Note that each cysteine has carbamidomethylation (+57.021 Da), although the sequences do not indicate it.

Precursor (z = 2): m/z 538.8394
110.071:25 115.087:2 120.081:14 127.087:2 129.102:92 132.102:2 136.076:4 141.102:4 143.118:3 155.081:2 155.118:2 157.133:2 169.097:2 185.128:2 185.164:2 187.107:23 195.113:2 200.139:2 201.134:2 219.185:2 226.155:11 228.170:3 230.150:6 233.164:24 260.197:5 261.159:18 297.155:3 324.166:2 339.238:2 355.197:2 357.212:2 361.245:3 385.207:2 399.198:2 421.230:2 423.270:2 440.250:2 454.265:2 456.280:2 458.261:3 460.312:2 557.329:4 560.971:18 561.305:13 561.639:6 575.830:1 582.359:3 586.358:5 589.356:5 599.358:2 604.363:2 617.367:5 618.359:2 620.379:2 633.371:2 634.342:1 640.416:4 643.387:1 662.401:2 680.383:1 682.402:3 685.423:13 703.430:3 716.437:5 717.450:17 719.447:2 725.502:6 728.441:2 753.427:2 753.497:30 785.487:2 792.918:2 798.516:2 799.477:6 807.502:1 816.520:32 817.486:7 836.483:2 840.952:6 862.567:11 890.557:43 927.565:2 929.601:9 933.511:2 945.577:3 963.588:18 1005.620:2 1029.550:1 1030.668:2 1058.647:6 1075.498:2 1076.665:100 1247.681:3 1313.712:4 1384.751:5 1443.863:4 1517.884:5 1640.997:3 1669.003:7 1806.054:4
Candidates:
* FLVKEVTKL	0.99
Formula: C52H89N11O13 | Monoisotopic mass: 1075.6641 Da | Precursor mass error: +0.1 ppm | Bonds covered: 8 of 8 | Neutral mass: 1075.664 Da
Fragment assignments:
1076.665 → p
816.520 → y_7
233.164 → a_2
261.159 → b_2
717.450 → y_6
120.081 → imm. F
929.601 → y_8
817.486 → b_7
799.477 → b_7-H2O
589.356 → y_5
716.437 → b_6
260.197 → y_2
617.367 → b_5
945.577 → b_8
458.261 → internal KEVT
361.245 → y_3
357.212 → internal VKE
798.516 → y_7-H2O
599.358 → b_5-H2O
456.280 → internal VKEV
460.312 → y_4
927.565 → b_8-H2O
132.102 → y_1

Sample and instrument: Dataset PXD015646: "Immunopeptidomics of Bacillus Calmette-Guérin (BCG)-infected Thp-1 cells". Sample details: organism: Homo sapiens infected with Mycobacterium bovis BCG; strain: THP-1; material: macrophage-like cells (PMA-differentiated); treatment: infection with BCG-GFP; extract: HLA class I-bound peptides (W6/32 immunoprecipitation); fraction: pooled even HPLC fractions. Was there a digestion step? No, the peptides were measured without protease treatment. Instrument = Orbitrap Fusion Lumos.